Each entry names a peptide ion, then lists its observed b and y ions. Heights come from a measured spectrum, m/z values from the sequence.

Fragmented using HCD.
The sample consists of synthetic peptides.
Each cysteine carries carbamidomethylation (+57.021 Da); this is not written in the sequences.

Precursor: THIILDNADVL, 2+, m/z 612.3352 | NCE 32
132.102 193 y1
231.170 165 y2
239.114 204 b2
352.198 430 b3
404.222 117 b7^2+
417.234 60 y4
439.740 66 b8^2+
465.282 381 b4
578.366 263 b5
693.393 258 b6
807.436 290 b7
878.473 137 b8
993.500 1000 b9
1092.568 102 b10

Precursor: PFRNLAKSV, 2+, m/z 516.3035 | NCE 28
118.086 45 y1
205.118 375 y2
245.128 14 b2
314.682 35 b5^2+
316.192 10 y6^2+
333.213 178 y3
350.200 78 b6^2+
401.230 35 b3
404.250 38 y4
414.248 872 b7^2+
457.764 917 b8^2+
467.777 12 y8^2+
515.273 30 b4
517.334 11 y5
628.357 175 b5
699.394 1000 b6
787.478 34 y7
827.489 608 b7
914.521 13 b8
934.547 59 y8

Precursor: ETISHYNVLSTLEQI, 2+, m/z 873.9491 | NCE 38
132.102 99 y1
231.098 60 b2
260.160 203 y2
423.193 58 b7^2+
431.214 78 b4
472.727 79 b8^2+
568.273 290 b5
731.336 380 b6
845.379 582 b7
944.447 1000 b8
1057.531 331 b9
1144.563 70 b10

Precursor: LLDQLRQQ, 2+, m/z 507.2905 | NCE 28
147.076 53 y1
227.175 147 b2
275.135 15 y2
342.202 39 b3
431.236 138 y3
450.749 15 y7^2+
470.261 18 b4
544.320 151 y4
672.379 255 y5
739.446 37 b6
787.406 1000 y6
867.505 21 b7
900.490 202 y7

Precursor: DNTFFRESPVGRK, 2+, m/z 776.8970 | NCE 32
147.113 41 y1
230.077 97 b2
331.125 116 b3
360.235 31 y3
478.193 35 b4
538.304 26 y9^2+
556.357 76 y5
611.838 29 y10^2+
643.389 156 y6
662.362 23 y11^2+
703.844 335 b12^2+
719.383 1000 y12^2+
772.431 90 y7
781.363 50 b6
910.405 98 b7
997.437 78 b8
1193.559 57 b10
1250.580 26 b11

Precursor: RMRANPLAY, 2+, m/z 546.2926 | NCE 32
182.081 979 y1
253.118 303 y2
258.147 333 b4^2+
288.149 31 b2
315.169 476 b5^2+
363.695 354 b6^2+
366.202 25 y3
420.237 1000 b7^2+
455.756 765 b8^2+
463.255 125 y4
515.287 33 b4
577.298 16 y5
629.330 69 b5
726.383 22 b6
804.436 28 y7
839.467 19 b7
935.477 50 y8

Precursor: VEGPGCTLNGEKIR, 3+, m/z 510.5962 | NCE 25
175.119 10 y1
229.118 196 b2
286.140 35 b3
288.203 5 y2
301.685 4 y5^2+
358.706 6 y6^2+
383.193 1 b4
415.248 4 y7^2+
416.298 9 y3
440.214 1 b5
465.772 27 y8^2+
545.341 3 y4
545.787 21 y9^2+
574.298 62 y10^2+
602.362 13 y5
622.824 144 y11^2+
651.335 1000 y12^2+
701.292 4 b7
715.856 208 y13^2+
829.489 8 y7
930.537 9 y8
1090.567 2 y9
1147.589 4 y10